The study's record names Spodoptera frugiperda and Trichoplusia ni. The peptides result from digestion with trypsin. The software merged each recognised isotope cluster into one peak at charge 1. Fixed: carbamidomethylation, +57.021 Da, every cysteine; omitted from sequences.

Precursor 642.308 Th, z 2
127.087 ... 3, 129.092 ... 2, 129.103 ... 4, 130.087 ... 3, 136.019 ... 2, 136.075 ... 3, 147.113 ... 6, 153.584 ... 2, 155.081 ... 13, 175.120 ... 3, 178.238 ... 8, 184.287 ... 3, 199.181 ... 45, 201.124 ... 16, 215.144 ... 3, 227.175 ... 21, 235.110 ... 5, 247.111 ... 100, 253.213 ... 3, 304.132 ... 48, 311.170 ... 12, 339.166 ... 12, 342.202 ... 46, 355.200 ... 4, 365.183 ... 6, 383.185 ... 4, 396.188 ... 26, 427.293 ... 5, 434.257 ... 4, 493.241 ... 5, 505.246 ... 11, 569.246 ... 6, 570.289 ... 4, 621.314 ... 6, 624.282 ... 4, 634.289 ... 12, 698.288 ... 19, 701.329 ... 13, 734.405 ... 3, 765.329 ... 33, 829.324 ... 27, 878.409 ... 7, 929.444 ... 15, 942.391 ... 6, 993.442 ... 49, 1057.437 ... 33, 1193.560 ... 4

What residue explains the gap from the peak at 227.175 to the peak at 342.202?
Taking the difference yields 115.027, in agreement with aspartate (D), residue mass 115.027.

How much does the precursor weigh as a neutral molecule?
Take the m/z, subtract 1.00728, multiply what remains by 2, and you get 1282.601 Da.

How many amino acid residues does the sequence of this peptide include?
A total of 11 residues.

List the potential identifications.
- LLDIMEGM[Oxidation]M[Oxidation]AK (prob. 99%)

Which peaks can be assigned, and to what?
993.442 [y9-64]; 342.202 [b3]; 199.181 [a2]; 765.329 [y7-64]; 1057.437 [y9]; 829.324 [y7]; 227.175 [b2]; 698.288 [y6]; 201.124 [y2-17]; 634.289 [y6-64]; 505.246 [y5-64]; 878.409 [y8-64]; 569.246 [y5]; 365.183 [y3]; 147.113 [y1]; 129.103 [y1-18]; 130.087 [y1-17]

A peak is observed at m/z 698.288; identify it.
m/z 698.288: y6, the last 6 residues (EGMMAK), charge 1+.

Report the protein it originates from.
Adenylate kinase isoenzyme 6 homolog (LOC113501798, A0A7E5WDT5, Trichoplusia ni), residues 64 to 74.

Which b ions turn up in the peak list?
b2 and b3.

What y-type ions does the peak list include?
y1, y3, y5, y6, y7 and y9.